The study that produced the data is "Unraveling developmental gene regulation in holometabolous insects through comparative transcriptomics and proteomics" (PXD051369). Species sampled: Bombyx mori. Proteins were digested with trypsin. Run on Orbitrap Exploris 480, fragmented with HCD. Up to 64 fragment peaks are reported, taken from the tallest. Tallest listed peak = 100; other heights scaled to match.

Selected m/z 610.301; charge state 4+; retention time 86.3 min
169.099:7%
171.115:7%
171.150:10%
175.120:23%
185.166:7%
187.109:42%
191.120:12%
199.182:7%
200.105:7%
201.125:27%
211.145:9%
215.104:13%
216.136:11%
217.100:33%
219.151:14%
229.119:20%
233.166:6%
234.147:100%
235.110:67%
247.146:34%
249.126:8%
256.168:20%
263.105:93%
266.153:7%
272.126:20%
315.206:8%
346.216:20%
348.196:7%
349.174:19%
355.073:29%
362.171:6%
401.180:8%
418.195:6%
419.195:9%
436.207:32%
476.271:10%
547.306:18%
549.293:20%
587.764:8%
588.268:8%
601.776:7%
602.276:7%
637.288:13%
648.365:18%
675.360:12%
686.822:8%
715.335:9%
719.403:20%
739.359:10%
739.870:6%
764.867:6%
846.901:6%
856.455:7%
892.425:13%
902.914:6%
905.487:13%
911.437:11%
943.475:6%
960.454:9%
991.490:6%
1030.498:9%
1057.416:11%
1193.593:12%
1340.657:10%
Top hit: FDVGVVENTHFYSSHAVISN(+0.98)SK, high
Elemental formula: C109H160N28O36
Calculated mass: 2437.1550 Da
Bonds covered: 17 of 21
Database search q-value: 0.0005
Residues whose order the peaks leave open: F1-D2, N8-T9, S21-K22
Annotated peaks: 171.115 is AV internal | 187.109 is DV-CO internal | 201.125 is IS internal | 215.104 is DV internal | 216.136 is y2-H2O+ | 229.119 is VE internal | 234.147 is y2+ | 235.110 is a2+ | 256.168 is VGV internal | 263.105 is b2+ | 272.126 is DVG internal | 349.174 is y3+ | 362.171 is b3+ | 401.180 is b4-H2O+ | 418.195 is y4-H2O+ | 419.195 is b4+ | 436.207 is y4+ | 549.293 is y5+ | 648.365 is y6+ | 719.403 is y7+ | 739.359 is y13++ | 846.901 is y15++ | 856.455 is y8+ | 902.914 is y16-NH3++ | 911.437 is y16++ | 943.475 is y9+ | 1030.498 is y10+ | 1193.593 is y11+ | 1340.657 is y12+